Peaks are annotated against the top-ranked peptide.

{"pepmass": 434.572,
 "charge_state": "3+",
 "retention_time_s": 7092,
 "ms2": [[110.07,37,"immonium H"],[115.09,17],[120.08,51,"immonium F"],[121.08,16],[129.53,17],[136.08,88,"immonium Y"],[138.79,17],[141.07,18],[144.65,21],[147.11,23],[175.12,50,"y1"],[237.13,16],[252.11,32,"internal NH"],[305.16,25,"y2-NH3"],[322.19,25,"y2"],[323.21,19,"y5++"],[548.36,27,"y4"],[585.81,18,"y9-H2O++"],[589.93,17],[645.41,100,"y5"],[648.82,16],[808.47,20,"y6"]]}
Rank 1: LENHYPILFR, secure, 99%
Mods: none
Formula: C62H92N16O15
Intensity explained: 74%
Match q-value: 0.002
Protein: Glycine cleavage system P protein (LOC112278523, A0A2K1IAR7)
Residues: 867-876
Neutral mass: 1300.694 Da
Residues the ladder does not order: L1-H4

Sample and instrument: The sample under study is from Physcomitrium patens. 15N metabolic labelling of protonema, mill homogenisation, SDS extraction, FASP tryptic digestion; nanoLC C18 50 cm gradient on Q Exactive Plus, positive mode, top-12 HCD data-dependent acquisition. Experimental condition: material: protonema; treatment: high light; time: 1 h; mixed genotypes: wild type background (plastid roGFP2 sensor line) and gr1 knockout. Digestion: trypsin. Fragmentation type: HCD.